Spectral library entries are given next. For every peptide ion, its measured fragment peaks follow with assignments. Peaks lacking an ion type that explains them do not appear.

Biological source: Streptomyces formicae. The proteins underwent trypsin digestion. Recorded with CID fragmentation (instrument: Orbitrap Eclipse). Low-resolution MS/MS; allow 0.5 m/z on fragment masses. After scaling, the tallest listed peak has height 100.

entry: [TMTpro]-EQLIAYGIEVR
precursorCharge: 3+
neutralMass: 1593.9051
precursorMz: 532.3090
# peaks
274.12 = 9 = y_2
368.68 = 12 = y_6++
403.20 = 13 = y_3
404.23 = 20 = y_7++
430.25 = 100 = b_5++
460.77 = 12 = y_8++
511.75 = 63 = b_6++
516.30 = 22 = y_4
526.39 = 18 = prec-H2O+++
562.34 = 14 = b_2
573.31 = 71 = y_5
574.28 = 17 = y_5 iso1
596.81 = 18 = b_8++
661.40 = 13 = b_9++
675.35 = 38 = b_3
736.41 = 47 = y_6
737.38 = 16 = y_6 iso1
788.48 = 15 = b_4
807.45 = 42 = y_7
808.35 = 18 = y_7 iso1
859.46 = 32 = b_5
860.49 = 8 = b_5 iso1
//
P(correct): 99%

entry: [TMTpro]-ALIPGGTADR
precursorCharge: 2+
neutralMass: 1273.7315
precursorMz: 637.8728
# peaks
348.16 = 5 = a_1
376.26 = 20 = b_1
445.22 = 5 = y_4-NH3
489.33 = 31 = b_2
574.41 = 8 = a_3
602.44 = 100 = b_3
628.88 = 28 = prec-H2O++
673.31 = 71 = y_7
674.31 = 8 = y_7 iso1
786.40 = 19 = y_8
899.50 = 33 = y_9
900.46 = 4 = y_9 iso1
914.56 = 3 = b_7
985.52 = 5 = b_8
1100.58 = 41 = b_9
1101.63 = 7 = b_9 iso1
//
P(correct): 99%

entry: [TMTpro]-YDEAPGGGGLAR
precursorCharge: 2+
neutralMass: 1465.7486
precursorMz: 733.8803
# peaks
440.29 = 9 = a_1
468.26 = 21 = b_1
583.29 = 78 = b_2
584.30 = 8 = b_2 iso1
684.41 = 49 = y_8
685.26 = 10 = y_8 iso1
712.26 = 39 = b_3
724.81 = 40 = prec-H2O++
755.47 = 45 = y_9
756.37 = 8 = y_9 iso1
783.43 = 58 = b_4
866.43 = 6 = y_10-H2O
884.48 = 100 = y_10
885.39 = 15 = y_10 iso1
999.48 = 35 = y_11
1051.48 = 8 = b_8
1108.45 = 6 = b_9
1221.63 = 10 = b_10
1292.69 = 18 = b_11
1293.59 = 6 = b_11 iso1
//
P(correct): 99%

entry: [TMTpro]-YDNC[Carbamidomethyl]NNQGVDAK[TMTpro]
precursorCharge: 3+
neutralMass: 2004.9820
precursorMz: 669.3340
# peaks
451.28 = 52 = y_1
452.22 = 16 = y_1 iso1
461.21 = 5 = y_6++
468.29 = 5 = b_1
518.26 = 3 = y_7++
522.34 = 25 = y_2
523.33 = 7 = y_2 iso1
543.20 = 10 = b_6++
583.20 = 3 = b_2
607.75 = 37 = b_7++
635.79 = 50 = b_8++
637.40 = 100 = y_3
638.39 = 39 = y_3 iso1
685.32 = 29 = b_9++
736.49 = 8 = y_4
743.22 = 25 = b_10++
778.77 = 23 = b_11++
793.47 = 23 = y_5
794.43 = 14 = y_5 iso1
857.27 = 4 = b_4
858.31 = 3 = b_4 iso1
971.35 = 6 = b_5
972.35 = 5 = b_5 iso1
1085.44 = 7 = b_6
1086.43 = 5 = b_6 iso1
1213.46 = 2 = b_7
//
P(correct): 99%

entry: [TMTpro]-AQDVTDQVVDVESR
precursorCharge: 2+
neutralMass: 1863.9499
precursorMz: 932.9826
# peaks
376.28 = 19 = b_1
490.29 = 65 = y_4
619.35 = 61 = b_3
718.37 = 47 = b_4
913.42 = 70 = y_8-H2O
1062.51 = 19 = b_7
1147.54 = 27 = y_10
1161.62 = 43 = b_8
1246.60 = 74 = y_11
1260.60 = 27 = b_9
1375.71 = 100 = b_10
1376.71 = 15 = b_10 iso1
1472.63 = 20 = y_13-NH3
1489.62 = 24 = y_13
1603.80 = 31 = b_12
//
P(correct): 99%

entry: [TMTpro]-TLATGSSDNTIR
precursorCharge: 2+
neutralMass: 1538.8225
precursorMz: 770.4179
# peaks
406.27 = 23 = b_1
486.26 = 9 = y_4-NH3
503.32 = 77 = y_4
519.37 = 19 = b_2
590.42 = 26 = b_3
691.46 = 18 = b_4
730.42 = 8 = b_5-H2O
748.39 = 44 = b_5
761.48 = 80 = prec-H2O++
835.54 = 8 = b_6
849.39 = 16 = y_8
922.64 = 4 = b_7
950.51 = 30 = y_9
1021.50 = 35 = y_10
1022.49 = 5 = y_10 iso1
1037.55 = 100 = b_8
1038.66 = 8 = b_8 iso1
1134.63 = 42 = y_11
1135.57 = 9 = y_11 iso1
1151.67 = 6 = b_9
1235.66 = 14 = b_10-NH3
1252.61 = 11 = b_10
1365.76 = 20 = b_11
1366.72 = 5 = b_11 iso1
//
P(correct): 99%